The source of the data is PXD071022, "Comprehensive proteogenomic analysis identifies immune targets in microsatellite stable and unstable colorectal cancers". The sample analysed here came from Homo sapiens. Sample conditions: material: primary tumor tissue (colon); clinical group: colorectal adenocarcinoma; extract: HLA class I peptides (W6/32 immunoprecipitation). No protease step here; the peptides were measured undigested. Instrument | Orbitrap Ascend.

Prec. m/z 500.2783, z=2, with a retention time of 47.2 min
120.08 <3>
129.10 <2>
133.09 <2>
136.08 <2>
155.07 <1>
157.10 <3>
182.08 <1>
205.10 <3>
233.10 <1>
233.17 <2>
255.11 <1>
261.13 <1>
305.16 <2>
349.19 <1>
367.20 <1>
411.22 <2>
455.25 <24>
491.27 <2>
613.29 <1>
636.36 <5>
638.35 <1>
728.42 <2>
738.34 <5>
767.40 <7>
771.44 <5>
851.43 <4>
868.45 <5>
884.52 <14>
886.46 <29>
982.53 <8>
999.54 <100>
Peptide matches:
- DRFHGVRL, high, 90%
Modified residues: none
Mass error: +1.0 ppm
Explained intensity: 55%
Protein match: Caspase recruitment domain-containing protein 8 (CARD8, Q9Y2G2)
Protein positions: 352-359
Measured neutral mass: 998.542 Da
Residues the ladder does not order: F3-G5, V6-R7
Ions assigned: 120.08: imm. F, 255.11: b2-NH3, 491.27: precursor-H2O^2+, 613.29: b5, 728.42: y6, 851.43: b7-NH3, 868.45: b7, 884.52: y7, 999.54: precursor